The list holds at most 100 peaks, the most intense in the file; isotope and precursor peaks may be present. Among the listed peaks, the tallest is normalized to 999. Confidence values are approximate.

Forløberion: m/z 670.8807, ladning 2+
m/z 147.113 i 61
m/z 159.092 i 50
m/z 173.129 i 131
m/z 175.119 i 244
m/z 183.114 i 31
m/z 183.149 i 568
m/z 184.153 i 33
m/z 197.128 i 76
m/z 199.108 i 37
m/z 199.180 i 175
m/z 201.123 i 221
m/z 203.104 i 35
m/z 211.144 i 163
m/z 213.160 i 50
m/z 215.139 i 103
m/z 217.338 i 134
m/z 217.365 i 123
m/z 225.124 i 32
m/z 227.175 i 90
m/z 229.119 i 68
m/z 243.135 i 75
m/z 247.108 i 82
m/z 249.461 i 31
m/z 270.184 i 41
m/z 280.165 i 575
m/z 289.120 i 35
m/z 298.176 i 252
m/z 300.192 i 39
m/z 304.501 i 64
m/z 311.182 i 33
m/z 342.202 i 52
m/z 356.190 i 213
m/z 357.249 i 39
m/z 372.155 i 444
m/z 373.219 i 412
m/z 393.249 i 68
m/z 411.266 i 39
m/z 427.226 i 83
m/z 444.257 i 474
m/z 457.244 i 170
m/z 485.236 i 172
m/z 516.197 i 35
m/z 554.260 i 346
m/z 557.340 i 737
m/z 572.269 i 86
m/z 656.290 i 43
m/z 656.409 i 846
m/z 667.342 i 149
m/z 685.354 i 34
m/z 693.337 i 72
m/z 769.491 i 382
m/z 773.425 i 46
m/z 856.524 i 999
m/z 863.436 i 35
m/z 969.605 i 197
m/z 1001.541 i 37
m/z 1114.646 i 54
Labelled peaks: y1 +R 175.119 | y3 +PT 373.219 | y4 +A 444.257 | y5 +L 557.340 | y6 +V 656.409 | y7 +L 769.491 | y8 +S 856.524 | y9 +I 969.605 | b3 +(pyro)-QYP 372.155 | b4 +I 485.236 | b5 +S 572.269 | b6 +L 685.354 | y3-NH3 356.190 | y4-NH3 427.226 | b5-H2O 554.260 | b6-H2O 667.342 | a2 247.108 | a4 457.244 | internal-IS-CO 173.129 | internal-IS-H2O 183.114 | internal-PI-CO 183.149 | internal-PT 199.108 | internal-IS 201.123 | internal-PI 211.144 | internal-LV 213.160 | internal-PIS-H2O 280.165 | internal-PIS 298.176 | internal-SLV 300.192 | internal-PI-CO 13C 184.153
Possible sequences: {"(pyro)-QYPISLVLAPTR": "confident"}
Modifications: cyclisation to pyroglutamate on the N-terminus | Monoisotopic mass: 1339.7500 Da | Matched intensity: 82% | Bonds covered: 8 of 11 | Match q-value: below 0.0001 | Measured neutral mass: 1339.747 Da

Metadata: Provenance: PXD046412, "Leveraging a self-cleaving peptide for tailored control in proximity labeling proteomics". Material from Homo sapiens was analysed. The sample: material: cells; extract: streptavidin pull-down of biotinylated proteins. Enzyme: trypsin. Data acquired on Q Exactive HF. Peaks come from MaxQuant's processed lists, in which most multiply charged fragments are given as 1+.